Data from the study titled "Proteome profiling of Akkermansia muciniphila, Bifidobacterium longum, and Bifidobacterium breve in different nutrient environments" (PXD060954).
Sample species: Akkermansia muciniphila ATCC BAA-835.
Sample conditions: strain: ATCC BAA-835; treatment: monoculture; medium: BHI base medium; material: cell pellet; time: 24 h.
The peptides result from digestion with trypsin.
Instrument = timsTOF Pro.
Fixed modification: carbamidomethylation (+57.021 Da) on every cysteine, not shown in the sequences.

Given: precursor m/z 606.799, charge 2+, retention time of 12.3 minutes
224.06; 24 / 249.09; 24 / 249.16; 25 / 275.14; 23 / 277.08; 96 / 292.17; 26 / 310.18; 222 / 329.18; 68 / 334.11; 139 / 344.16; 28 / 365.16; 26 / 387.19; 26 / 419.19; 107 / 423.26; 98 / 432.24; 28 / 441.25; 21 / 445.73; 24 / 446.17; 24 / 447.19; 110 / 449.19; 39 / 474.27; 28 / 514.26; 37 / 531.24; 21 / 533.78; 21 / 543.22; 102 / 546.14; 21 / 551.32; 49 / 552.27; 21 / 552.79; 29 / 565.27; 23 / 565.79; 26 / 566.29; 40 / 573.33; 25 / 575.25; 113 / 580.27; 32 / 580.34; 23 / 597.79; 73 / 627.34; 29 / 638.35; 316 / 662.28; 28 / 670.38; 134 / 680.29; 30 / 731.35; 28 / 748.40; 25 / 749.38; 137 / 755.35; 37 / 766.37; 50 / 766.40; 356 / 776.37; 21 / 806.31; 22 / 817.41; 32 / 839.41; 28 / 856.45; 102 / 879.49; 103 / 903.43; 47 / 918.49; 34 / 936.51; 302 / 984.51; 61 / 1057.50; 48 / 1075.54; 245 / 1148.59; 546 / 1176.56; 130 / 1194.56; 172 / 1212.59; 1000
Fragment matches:
310.18 → y2
423.26 → y3
551.32 → y4
638.35 → y5
766.40 → y6
879.49 → y7
936.51 → y8
277.08 → b2
334.11 → b3
447.19 → b4
575.25 → b5
662.28 → b6
903.43 → b8
292.17 → y2-H2O
748.40 → y6-H2O
749.38 → y6-NH3
249.09 → a2
419.19 → a4
597.79 → parent-H2O++
1212.59 → parent
329.18 → internal IQS
344.16 → internal QSQ
Candidate: M(+15.99)EGIQSQLYK
Match probability: 0.99
Molecular formula: C52H85N13O18S
Calculated mass: 1211.5856 Da
Matched intensity: 59%
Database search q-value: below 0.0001
Taxon: Akkermansia muciniphila
Observed mass: 1211.583 Da